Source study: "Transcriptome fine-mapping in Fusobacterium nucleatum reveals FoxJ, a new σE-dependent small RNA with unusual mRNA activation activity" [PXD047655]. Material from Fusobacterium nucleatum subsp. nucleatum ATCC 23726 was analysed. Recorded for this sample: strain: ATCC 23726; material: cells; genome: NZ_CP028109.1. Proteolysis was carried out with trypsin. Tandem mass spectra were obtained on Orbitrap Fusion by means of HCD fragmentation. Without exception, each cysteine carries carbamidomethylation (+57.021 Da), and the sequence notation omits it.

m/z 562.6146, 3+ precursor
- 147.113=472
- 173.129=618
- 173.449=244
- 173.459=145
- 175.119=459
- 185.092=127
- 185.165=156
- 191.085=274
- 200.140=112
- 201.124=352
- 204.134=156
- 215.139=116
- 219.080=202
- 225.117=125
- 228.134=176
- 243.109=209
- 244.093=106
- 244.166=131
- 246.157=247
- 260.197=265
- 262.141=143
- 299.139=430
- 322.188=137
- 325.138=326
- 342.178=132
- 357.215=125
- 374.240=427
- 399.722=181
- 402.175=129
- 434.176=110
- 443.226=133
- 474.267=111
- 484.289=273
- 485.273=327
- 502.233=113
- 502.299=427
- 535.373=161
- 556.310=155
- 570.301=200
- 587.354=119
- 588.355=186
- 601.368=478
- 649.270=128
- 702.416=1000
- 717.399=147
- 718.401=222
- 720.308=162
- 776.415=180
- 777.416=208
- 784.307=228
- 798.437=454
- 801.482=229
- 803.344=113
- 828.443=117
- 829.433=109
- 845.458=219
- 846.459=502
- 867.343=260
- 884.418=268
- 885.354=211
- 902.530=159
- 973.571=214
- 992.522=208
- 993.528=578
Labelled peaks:
y1: 147.113
y2: 260.197
y3: 374.240
y4: 502.299
y5: 601.368
y6: 702.416
y7: 801.482
y8: 902.530
y9: 973.571
b2: 219.080
b8: 784.307
b9: 885.354
y3-NH3: 357.215
y4-H2O: 484.289
y4-NH3: 485.273
b7-CH4SO: 649.270
b8-CH4SO: 720.308
b9-H2O: 867.343
b9-H2O++: 434.176
a2: 191.085
GN[+0.9840]A internal: 244.093
VQN internal: 342.178
TVQN internal: 443.226
First choice: M[+15.9949]AGQHGN[+0.9840]ATVTVQNLK [80%]; alternatively M[+15.9949]AGQ[+0.9840]HGNATVTVQNLK [10%]
Localization is not certain.
Organism: Fusobacterium nucleatum